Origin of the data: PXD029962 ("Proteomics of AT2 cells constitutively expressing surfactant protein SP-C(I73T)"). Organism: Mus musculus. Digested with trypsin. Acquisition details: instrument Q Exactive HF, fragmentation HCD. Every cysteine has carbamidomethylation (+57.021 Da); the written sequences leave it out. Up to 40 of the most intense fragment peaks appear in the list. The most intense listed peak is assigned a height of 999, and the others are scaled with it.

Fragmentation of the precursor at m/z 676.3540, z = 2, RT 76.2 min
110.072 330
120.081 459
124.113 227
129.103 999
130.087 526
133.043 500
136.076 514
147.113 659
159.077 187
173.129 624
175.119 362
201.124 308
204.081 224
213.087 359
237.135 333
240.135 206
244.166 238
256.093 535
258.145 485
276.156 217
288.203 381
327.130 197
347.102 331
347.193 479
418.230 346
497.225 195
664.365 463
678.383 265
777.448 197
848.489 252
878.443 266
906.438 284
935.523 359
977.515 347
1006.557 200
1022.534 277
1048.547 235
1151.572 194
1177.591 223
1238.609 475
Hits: none found
Measured neutral mass: 1350.693 Da